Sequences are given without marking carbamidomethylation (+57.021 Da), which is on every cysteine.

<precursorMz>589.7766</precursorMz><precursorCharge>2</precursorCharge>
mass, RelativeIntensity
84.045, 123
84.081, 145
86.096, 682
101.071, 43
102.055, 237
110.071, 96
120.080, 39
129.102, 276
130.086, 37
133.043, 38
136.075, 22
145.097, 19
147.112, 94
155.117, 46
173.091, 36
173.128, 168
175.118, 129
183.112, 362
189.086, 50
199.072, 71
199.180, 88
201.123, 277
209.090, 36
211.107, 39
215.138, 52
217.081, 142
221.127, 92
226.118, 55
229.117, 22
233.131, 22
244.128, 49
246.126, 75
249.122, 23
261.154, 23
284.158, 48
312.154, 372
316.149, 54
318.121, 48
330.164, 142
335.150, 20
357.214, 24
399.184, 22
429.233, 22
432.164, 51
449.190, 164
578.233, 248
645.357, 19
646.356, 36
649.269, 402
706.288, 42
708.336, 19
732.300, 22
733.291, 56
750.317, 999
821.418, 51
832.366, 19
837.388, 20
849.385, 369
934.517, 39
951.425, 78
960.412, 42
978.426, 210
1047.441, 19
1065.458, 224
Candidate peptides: {"LSEVTAENCR": 0.99}
Chemical formula: C46H79N15O19S
Monoisotopic mass: 1177.5397 Da
Error: -0.9 ppm
Backbone bonds with an ion: 9 of 9
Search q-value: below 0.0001
Source protein: GPR158/179 extracellular domain-containing protein (MEDL_33437, A0A8S3SHR1)
Order taken from the database: none
Identified fragments: y(6) 750.317; imm L/I 86.096; y(5) 649.269; b(3)-18 312.154; y(7) 849.385; b(2)-18 183.112; b(2) 201.123; y(4) 578.233; imm E 102.055; y(9) 1065.458; y(8) 978.426; a(2) 173.128; y(3) 449.190; b(3) 330.164; internal SE 217.081; y(1) 175.118; imm E-18 84.045; internal SE-18 199.072; y(6)-17 733.291; internal SEV 316.149; y(3)-17 432.164; internal SE-28 189.086; y(2)-17 318.121; y(8)-18 960.412; internal EV-18 211.107; imm C(cam) 133.043; internal TA 173.091; y(6)-18 732.300; b(4) 429.233; internal EV 229.117; y(2) 335.150; y(9)-18 1047.441; y(7)-17 832.366; internal TA-28 145.097

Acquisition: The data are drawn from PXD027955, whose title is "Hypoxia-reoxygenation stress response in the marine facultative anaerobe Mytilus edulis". Biological source: Mytilus edulis. Conditions of this sample: material: digestive gland mitochondria; extract: phosphoprotein enrichment; treatment: normoxic control. Digestion protease: trypsin. Spectra from Q Exactive.